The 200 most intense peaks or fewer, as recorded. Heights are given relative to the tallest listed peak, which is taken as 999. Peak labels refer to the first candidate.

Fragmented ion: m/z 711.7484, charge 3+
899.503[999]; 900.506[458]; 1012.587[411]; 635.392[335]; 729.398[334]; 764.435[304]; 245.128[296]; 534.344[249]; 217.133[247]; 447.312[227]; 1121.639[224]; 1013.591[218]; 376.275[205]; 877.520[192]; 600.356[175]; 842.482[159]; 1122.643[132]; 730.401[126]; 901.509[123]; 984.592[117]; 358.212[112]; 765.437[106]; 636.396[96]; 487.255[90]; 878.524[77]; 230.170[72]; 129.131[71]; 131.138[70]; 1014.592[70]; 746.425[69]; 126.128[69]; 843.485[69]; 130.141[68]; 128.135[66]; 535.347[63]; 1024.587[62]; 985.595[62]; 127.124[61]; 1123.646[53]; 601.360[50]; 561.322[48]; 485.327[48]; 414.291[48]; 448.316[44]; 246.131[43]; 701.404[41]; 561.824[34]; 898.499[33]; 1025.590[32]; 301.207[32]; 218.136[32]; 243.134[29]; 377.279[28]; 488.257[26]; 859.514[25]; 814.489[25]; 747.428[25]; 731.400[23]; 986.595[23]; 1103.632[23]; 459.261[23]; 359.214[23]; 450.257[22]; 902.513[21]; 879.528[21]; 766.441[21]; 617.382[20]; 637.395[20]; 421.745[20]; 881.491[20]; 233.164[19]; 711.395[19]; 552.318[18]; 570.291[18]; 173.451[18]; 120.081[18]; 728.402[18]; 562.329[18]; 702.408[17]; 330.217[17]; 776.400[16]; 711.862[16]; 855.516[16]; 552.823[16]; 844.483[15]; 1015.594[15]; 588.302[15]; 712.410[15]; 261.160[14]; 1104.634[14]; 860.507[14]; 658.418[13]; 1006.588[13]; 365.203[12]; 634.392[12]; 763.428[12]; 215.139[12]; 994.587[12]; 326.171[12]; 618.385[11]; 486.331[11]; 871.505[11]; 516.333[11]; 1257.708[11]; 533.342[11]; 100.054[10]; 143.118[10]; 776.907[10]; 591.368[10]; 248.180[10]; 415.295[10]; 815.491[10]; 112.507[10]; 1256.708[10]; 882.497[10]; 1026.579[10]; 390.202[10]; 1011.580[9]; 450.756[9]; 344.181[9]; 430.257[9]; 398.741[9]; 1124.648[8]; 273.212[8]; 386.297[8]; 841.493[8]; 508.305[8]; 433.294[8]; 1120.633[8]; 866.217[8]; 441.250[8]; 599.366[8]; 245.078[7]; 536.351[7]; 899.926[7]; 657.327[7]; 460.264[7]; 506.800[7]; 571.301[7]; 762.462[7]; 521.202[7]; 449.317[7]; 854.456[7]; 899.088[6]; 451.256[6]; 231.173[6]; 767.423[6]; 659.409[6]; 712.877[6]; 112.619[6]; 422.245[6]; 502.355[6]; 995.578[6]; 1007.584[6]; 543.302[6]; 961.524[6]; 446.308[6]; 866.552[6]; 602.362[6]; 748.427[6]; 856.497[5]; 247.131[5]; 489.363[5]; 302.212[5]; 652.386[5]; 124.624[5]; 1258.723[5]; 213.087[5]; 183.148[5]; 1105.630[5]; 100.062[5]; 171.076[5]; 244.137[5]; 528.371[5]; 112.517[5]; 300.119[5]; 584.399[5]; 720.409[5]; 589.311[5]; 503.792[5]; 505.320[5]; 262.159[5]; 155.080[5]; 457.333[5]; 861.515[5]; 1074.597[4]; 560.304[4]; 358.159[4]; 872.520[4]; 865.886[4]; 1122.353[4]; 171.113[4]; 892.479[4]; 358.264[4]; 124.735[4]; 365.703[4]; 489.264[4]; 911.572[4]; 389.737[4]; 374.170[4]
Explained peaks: 376.275 (y1 +K[TMT6plex]), 447.312 (y2 +A), 534.344 (y3 +S), 635.392 (y4 +T), 764.435 (y5 +E), 877.520 (y6 +L), 1024.587 (y7 +F), 1121.639 (y8 +P), 561.322 (y8++), 301.207 (b1 +[TMT6plex]-A), 414.291 (b2 +L), 485.327 (b3 +A), 600.356 (b4 +D), 729.398 (b5 +E), 842.482 (b6 +L), 899.503 (b7 +G), 1012.587 (b8 +I), 1256.708 (b10 +PF), 358.264 (y1-H2O), 516.333 (y3-H2O), 617.382 (y4-H2O), 746.425 (y5-H2O), 859.514 (y6-H2O), 430.257 (y6-H2O++), 503.792 (y7-H2O++), 1103.632 (y8-H2O), 552.318 (y8-H2O++), 881.491 (b7-H2O), 273.212 (a1), 386.297 (a2), 457.333 (a3), 701.404 (a5), 814.489 (a6), 871.505 (a7), 984.592 (a8), 143.118 (internal-LG-CO), 171.113 (internal-LG), 215.139 (internal-EL-CO), 217.133 (internal-PF-CO), 233.164 (internal-FL-CO), 243.134 (internal-EL), 245.078 (internal-DE), 245.128 (internal-PF), 261.160 (internal-FL), 326.171 (internal-LET-H2O), 344.181 (internal-LET), 358.159 (internal-DEL), 358.212 (internal-IPF), 390.202 (internal-FLE), 487.255 (internal-PFLE), 588.302 (internal-PFLET), 120.081 (F immonium), 230.170 (intact tag), 126.128 (reporter), 127.124 (reporter), 128.135 (reporter), 129.131 (reporter), 130.141 (reporter), 131.138 (reporter), 218.136 (internal-PF-CO isotope), 231.173 (intact tag isotope), 244.137 (internal-EL isotope), 246.131 (internal-PF isotope), 302.212 (b1 isotope), 359.214 (internal-IPF isotope), 377.279 (y1 isotope), 415.295 (b2 isotope), 448.316 (y2 isotope), 449.317 (y2 2nd isotope), 486.331 (b3 isotope), 488.257 (internal-PFLE isotope), 489.264 (internal-PFLE 2nd isotope), 535.347 (y3 isotope), 536.351 (y3 2nd isotope), 552.823 (y8-H2O++ isotope), 561.824 (y8++ isotope), 562.329 (y8++ 2nd isotope), 601.360 (b4 isotope), 602.362 (b4 2nd isotope), 618.385 (y4-H2O isotope), 636.396 (y4 isotope), 637.395 (y4 2nd isotope), 702.408 (a5 isotope), 730.401 (b5 isotope), 731.400 (b5 2nd isotope), 747.428 (y5-H2O isotope), 748.427 (y5-H2O 2nd isotope), 765.437 (y5 isotope), 766.441 (y5 2nd isotope), 815.491 (a6 isotope), 843.485 (b6 isotope), 844.483 (b6 2nd isotope), 878.524 (y6 isotope), 879.528 (y6 2nd isotope), 882.497 (b7-H2O isotope), 900.506 (b7 isotope), 901.509 (b7 2nd isotope), 902.513 (b7 3rd isotope), 985.595 (a8 isotope), 986.595 (a8 2nd isotope), 1013.591 (b8 isotope), 1014.592 (b8 2nd isotope), 1015.594 (b8 3rd isotope), 1025.590 (y7 isotope), 1104.634 (y8-H2O isotope), 1105.630 (y8-H2O 2nd isotope), 1122.643 (y8 isotope), 1123.646 (y8 2nd isotope), 1124.648 (y8 3rd isotope), 1257.708 (b10 isotope)
Peptide candidates:
* [TMT6plex]-ALADELGIPFLETSAK[TMT6plex]	90%
Modified residues: a TMT 6/10/11-plex tag on the N-terminus and a TMT 6/10/11-plex tag on K16 | Elemental formula: C92[13C]8H163N19[15N]2O29 | Theoretical neutral mass: 2132.2135 Da | Error: +4.6 ppm | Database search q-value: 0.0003 | Protein: Ras-related protein RABD1 (RABD1, Q9ZRE2) | Protein positions: 138-153 | Neutral mass: 2132.223 Da | Order taken from the database: none

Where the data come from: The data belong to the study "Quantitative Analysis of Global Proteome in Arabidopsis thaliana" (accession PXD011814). The sample is from Arabidopsis thaliana. Quantitative proteomics of Arabidopsis thaliana seedlings comparing the gr1 mutant with wild type. Samples were TMT 6-plex labelled, pooled and fractionated by high pH reverse-phase HPLC, so each run is one fraction of the mixed sample. Experimental condition: material: seedling. The peptides come from proteins digested with trypsin. Note that the data were acquired on Q Exactive with HCD fragmentation.